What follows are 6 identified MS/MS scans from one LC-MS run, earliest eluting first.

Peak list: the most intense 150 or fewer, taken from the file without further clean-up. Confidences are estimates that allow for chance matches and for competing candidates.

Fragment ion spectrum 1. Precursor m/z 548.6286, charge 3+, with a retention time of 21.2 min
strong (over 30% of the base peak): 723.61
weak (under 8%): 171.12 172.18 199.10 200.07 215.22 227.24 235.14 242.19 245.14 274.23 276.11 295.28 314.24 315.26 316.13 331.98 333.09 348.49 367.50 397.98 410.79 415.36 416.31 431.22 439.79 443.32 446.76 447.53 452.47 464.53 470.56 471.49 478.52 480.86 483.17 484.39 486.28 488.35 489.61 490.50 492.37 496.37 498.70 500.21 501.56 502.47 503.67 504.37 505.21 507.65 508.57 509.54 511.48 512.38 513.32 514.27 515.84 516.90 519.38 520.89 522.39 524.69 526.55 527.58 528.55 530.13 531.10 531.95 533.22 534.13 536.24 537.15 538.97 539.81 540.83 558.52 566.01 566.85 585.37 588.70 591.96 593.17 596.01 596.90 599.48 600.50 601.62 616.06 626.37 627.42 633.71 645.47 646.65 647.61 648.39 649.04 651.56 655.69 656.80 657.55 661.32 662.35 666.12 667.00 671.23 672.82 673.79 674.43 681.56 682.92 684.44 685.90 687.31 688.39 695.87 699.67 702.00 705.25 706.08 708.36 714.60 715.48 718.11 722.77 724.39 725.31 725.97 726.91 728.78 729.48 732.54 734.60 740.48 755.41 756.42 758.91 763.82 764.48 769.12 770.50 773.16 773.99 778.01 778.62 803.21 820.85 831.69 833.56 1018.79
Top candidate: VVDEAINQVSSQRAK
Chance of being right: 90%
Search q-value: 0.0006; Measured neutral mass: 1642.864 Da
Assigned peaks:
171.12: a2
199.10: b2
509.54: y9(2+)
515.84: y14(3+)
566.01: y10(2+)
601.62: y11(2+)
666.12: y12(2+)
723.61: y13(2+)
773.16: y14(2+)

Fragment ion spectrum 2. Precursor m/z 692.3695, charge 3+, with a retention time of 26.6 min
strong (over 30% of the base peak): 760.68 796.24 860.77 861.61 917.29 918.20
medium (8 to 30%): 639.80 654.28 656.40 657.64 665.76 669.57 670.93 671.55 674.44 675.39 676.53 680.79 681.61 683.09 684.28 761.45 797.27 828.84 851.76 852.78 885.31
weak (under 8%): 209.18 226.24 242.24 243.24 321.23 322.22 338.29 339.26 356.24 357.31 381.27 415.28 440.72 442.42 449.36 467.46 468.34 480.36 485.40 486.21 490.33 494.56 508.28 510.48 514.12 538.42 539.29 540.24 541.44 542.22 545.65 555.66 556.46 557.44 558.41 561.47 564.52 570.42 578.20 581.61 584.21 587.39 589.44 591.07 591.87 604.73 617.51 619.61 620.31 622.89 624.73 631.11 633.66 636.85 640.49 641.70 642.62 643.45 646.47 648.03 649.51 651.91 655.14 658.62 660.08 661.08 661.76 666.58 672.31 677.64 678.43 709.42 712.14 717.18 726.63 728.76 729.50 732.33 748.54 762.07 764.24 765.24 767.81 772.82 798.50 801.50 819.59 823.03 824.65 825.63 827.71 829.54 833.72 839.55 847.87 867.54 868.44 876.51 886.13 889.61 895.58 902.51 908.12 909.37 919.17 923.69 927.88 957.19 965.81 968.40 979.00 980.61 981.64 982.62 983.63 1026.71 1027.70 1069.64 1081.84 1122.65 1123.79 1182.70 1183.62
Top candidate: NKLEAPAPIDRNIYVM[+15.9949]SK
Chance of being right: 99%
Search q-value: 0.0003; Measured neutral mass: 2074.087 Da
Assigned peaks:
356.24: b3
480.36: y4
485.40: b4
486.21: b4 M+1
760.68: y13(2+)
796.24: y14(2+)
860.77: y15(2+)
917.29: y16(2+)

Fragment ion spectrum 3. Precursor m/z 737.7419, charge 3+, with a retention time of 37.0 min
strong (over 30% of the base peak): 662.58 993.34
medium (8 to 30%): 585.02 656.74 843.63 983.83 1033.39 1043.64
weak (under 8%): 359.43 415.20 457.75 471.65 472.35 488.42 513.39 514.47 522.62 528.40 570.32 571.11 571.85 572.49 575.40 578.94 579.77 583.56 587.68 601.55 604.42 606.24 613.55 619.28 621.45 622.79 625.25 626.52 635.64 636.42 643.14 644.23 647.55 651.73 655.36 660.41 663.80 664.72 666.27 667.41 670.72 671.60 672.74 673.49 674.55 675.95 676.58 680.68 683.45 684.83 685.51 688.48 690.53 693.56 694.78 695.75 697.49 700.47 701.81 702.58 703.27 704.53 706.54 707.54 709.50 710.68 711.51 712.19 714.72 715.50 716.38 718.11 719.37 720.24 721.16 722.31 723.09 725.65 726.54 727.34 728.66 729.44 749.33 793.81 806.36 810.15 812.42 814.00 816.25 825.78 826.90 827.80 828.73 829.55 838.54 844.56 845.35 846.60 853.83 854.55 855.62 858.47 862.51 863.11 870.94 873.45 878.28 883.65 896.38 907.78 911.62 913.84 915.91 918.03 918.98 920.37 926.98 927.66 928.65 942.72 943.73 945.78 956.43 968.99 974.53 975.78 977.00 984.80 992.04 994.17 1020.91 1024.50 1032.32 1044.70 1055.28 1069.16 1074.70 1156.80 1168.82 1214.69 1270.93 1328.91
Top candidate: LLPGRM[+15.9949]GGEQITVQNLEIVK
Chance of being right: 98%
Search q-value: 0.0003; Measured neutral mass: 2210.204 Da
Assigned peaks:
522.62: y9(2+)
528.40: b10(2+)
585.02: b11(2+)
626.52: b12-18(2+)
635.64: b12(2+)
662.58: y18(3+)
715.50: y6
716.38: y6 M+1
843.63: y7
844.56: y7 M+1
862.51: b16(2+)
927.66: b9
928.65: b9 M+1
942.72: y8
943.73: y8 M+1
983.83: b18(2+)
993.34: y18(2+)
1033.39: b19(2+)
1043.64: y9
1044.70: y9 M+1

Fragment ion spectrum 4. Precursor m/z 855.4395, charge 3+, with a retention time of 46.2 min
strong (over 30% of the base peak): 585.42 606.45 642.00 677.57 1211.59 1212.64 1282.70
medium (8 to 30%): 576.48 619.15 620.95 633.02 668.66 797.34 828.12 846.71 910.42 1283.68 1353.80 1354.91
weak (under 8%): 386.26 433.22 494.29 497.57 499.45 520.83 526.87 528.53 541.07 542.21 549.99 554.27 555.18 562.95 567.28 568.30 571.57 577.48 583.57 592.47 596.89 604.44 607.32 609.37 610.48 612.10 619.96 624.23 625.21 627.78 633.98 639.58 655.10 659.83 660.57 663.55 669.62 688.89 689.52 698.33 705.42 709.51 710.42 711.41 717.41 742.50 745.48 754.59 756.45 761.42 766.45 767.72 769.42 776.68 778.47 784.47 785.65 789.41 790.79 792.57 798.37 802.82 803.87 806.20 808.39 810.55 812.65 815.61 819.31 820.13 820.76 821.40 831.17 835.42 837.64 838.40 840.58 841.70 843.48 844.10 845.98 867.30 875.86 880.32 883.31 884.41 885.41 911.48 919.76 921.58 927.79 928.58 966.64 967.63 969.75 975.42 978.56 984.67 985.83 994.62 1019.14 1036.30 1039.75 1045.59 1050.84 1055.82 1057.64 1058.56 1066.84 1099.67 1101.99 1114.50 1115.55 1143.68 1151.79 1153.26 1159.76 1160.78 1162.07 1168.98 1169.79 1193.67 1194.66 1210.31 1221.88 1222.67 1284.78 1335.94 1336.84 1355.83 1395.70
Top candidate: ELASRNITVNAIAPGFISTDMTDK
Chance of being right: 99%
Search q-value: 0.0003; Measured neutral mass: 2563.297 Da
Assigned peaks:
576.48: b11-18(2+)
585.42: b11(2+)
606.45: y11(2+)
609.37: y5
633.02: b12-18(2+) or y12-18(2+)
642.00: y12(2+) or b12(2+)
668.66: b13-18(2+)
677.57: b13(2+)
710.42: y6
711.41: y6 M+1
766.45: b7-18
784.47: b7
785.65: b7 M+1
797.34: y7
798.37: y7 M+1
828.12: b16(2+)
910.42: y8
911.48: y8 M+1
984.67: b9
985.83: b9 M+1
1114.50: y10
1115.55: y10 M+1
1211.59: y11
1212.64: y11 M+1
1282.70: y12 or b12
1353.80: b13
1354.91: b13 M+1
1395.70: y13

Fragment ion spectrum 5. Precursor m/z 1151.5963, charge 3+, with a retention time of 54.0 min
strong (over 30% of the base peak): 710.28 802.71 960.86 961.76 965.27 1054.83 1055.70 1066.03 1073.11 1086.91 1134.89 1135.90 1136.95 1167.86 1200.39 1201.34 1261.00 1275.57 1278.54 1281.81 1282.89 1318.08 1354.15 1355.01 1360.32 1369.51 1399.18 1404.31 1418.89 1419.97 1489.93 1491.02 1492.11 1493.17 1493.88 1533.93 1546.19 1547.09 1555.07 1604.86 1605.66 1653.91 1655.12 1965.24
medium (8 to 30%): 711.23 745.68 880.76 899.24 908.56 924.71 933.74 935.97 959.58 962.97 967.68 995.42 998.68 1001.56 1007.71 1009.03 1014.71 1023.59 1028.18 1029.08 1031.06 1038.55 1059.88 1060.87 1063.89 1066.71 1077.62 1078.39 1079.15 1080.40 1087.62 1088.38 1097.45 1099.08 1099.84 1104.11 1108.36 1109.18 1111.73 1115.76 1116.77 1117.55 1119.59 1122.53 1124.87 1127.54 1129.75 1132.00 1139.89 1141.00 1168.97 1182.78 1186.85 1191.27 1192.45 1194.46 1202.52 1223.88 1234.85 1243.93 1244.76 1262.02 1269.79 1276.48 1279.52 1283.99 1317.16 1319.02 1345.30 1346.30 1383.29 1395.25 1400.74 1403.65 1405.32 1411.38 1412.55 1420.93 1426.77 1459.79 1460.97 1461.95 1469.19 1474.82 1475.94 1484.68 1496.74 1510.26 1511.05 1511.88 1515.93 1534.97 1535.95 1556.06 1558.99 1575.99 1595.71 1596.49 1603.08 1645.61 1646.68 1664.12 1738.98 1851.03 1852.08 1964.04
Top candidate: EELVGEYLNTNRDGFLLAHNISSYSLTAVVK
Chance of being right: 99%
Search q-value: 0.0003; Measured neutral mass: 3451.767 Da
Assigned peaks:
710.28: b12(2+) or y13(2+)
880.76: y8
960.86: y18(2+)
967.68: y9
1054.83: y10
1055.70: y10 M+1
1066.03: y29(3+)
1086.91: b19(2+)
1167.86: y11
1168.97: y11 M+1
1200.39: b21(2+)
1243.93: b22(2+)
1261.00: y23(2+)
1281.81: y12
1282.89: y12 M+1
1399.18: y25(2+)
1412.55: b25(2+)
1418.89: y13 or b12
1469.19: b26(2+)
1489.93: y14
1491.02: y14 M+1
1492.11: y27(2+)
1515.93: b13-18
1533.93: b13
1534.97: b13 M+1
1555.07: b28(2+)
1603.08: y15
1653.91: b30(2+)
1851.03: b16
1852.08: b16 M+1

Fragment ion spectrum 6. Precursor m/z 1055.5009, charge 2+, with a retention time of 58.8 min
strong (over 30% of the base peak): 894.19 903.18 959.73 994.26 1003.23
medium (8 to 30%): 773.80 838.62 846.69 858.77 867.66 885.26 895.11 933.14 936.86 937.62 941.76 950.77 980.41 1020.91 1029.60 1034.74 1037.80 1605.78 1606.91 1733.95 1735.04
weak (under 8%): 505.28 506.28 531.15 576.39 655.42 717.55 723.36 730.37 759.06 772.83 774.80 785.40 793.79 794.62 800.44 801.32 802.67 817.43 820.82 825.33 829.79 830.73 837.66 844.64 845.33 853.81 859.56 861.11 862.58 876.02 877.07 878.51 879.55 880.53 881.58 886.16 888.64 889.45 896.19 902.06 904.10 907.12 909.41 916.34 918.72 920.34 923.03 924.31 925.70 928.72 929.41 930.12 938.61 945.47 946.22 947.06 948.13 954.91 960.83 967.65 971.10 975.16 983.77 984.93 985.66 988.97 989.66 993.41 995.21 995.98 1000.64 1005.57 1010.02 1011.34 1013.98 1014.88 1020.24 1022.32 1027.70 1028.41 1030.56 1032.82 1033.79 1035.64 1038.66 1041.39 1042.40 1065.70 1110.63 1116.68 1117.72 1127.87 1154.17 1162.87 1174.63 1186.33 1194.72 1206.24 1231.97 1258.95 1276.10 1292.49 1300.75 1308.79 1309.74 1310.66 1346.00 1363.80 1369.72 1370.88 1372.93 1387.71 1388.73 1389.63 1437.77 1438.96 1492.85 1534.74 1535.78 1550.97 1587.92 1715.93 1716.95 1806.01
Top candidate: EIESTLQDEADRFAQALSS
Chance of being right: 99%
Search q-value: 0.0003; Measured neutral mass: 2108.987 Da
Assigned peaks:
505.28: y5
576.39: y6
723.36: y7
867.66: b15(2+)
894.19: b16-18(2+)
903.18: b16(2+)
959.73: b17(2+)
994.26: y9
995.21: y9 M+1
1003.23: b18(2+)
1116.68: b10
1117.72: b10 M+1
1369.72: b12-18
1387.71: b12
1388.73: b12 M+1
1437.77: y13
1534.74: b13
1535.78: b13 M+1
1605.78: b14
1606.91: b14 M+1
1733.95: b15
1735.04: b15 M+1

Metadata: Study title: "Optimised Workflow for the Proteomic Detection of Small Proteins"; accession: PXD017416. The sample material stems from Bacillus subtilis subsp. subtilis str. 168. Sample conditions: strain: 168 trp+; material: cells (intracellular proteins); extract: Lys-C digest; method: LTQ Orbitrap Elite, CID. MS2 fragmentation method: CID. Fragment tolerance: 0.5 m/z.